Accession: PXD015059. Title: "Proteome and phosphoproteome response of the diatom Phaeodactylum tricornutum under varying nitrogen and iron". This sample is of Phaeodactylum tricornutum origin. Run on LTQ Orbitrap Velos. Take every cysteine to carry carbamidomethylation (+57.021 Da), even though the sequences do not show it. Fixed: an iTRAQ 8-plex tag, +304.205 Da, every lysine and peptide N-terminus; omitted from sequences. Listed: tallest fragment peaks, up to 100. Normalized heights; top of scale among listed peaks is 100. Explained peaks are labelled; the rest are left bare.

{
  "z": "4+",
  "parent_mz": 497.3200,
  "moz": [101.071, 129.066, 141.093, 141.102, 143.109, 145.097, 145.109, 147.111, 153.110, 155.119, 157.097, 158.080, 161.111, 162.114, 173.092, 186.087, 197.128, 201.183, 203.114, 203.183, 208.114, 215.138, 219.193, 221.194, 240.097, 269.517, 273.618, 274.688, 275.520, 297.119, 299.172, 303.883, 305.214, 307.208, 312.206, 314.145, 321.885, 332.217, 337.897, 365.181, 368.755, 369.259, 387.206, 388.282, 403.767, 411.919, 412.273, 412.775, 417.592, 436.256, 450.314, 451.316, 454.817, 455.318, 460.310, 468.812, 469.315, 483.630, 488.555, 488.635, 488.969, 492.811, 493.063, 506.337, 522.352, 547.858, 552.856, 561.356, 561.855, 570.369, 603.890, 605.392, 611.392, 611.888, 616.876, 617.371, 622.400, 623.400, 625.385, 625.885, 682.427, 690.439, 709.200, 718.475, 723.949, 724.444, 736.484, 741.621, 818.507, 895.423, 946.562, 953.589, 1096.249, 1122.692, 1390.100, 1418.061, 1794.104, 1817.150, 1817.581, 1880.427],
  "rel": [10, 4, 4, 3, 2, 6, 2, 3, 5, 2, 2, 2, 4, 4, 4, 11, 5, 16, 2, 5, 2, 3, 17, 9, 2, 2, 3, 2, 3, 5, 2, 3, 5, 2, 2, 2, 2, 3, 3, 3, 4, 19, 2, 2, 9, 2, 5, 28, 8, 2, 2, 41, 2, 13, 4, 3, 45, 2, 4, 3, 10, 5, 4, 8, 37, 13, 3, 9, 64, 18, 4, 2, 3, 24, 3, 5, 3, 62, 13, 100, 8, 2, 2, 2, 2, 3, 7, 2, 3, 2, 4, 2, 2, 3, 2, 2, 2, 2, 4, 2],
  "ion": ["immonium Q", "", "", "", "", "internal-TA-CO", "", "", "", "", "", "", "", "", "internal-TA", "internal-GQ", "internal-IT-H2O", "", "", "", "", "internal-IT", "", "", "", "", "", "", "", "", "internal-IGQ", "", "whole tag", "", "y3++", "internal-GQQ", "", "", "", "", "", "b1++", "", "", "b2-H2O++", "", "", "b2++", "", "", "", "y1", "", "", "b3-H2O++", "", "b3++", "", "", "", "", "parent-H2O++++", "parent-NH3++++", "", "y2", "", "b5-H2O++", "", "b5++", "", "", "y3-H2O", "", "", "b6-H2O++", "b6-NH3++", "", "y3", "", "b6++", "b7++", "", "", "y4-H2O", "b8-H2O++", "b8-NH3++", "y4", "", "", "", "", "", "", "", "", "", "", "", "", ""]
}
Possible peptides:
  KSIGQQITAK [secure]
Chemical formula: C67[13C]21H156N23[15N]3O24; Mass error: +5.4 ppm; Intensity explained: 62%; Bonds covered: 8 of 9; Observed mass: 1985.251 Da